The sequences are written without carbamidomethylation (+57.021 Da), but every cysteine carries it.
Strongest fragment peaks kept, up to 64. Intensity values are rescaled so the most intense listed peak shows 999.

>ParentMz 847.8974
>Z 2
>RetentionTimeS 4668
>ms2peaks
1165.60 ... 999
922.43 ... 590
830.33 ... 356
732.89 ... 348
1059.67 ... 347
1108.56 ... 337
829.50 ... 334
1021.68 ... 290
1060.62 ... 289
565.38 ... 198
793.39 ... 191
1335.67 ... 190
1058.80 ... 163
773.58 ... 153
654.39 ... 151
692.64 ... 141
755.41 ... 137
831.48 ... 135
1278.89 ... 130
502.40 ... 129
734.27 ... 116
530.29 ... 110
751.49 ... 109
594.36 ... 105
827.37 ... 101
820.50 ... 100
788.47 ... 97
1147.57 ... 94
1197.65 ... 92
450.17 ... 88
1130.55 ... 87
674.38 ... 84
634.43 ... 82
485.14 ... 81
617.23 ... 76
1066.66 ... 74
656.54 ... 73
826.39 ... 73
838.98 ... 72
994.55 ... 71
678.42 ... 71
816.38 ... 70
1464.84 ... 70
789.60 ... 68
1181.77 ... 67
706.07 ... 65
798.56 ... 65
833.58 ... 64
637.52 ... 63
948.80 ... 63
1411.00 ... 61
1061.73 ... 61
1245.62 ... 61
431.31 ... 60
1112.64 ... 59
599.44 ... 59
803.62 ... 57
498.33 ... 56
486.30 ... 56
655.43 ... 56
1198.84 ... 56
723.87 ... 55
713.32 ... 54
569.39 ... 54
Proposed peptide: VMEGLGSVEDIDTAMK (prob. 99%)
Modifications: none; Molecular formula: C70H119N17O27S2; Mass error: -5.9 ppm; Bond coverage: 11 of 15; Measured neutral mass: 1693.780 Da; Peptide ends: one end was not made by the enzyme
Ion assignments: 450.17 -> y4, 502.40 -> a5 or y9-H2O++, 530.29 -> b5, 565.38 -> y5, 569.39 -> b6-H2O, 674.38 -> b7, 678.42 -> y6, 723.87 -> y14-H2O++, 732.89 -> y14++, 755.41 -> b8-H2O, 793.39 -> y7, 798.56 -> y15++, 838.98 -> precursor-H2O++, 922.43 -> y8, 1021.68 -> y9, 1108.56 -> y10, 1112.64 -> b11-H2O, 1130.55 -> b11, 1147.57 -> y11-H2O, 1165.60 -> y11, 1245.62 -> b12, 1335.67 -> y13, 1464.84 -> y14

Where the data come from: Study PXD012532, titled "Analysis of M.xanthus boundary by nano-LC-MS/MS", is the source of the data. Taxonomy: Myxococcus xanthus DK 1622. The sample: strain: DK1622; material: colony cells from interaction zone; medium: CTT agar (1.5%); pairing: wild type with wild type (non-boundary); genotype: wild type. Proteins were subjected to digestion with trypsin. Instrument and fragmentation method: LTQ Orbitrap Velos, CID. Fragment tolerance: 0.5 m/z.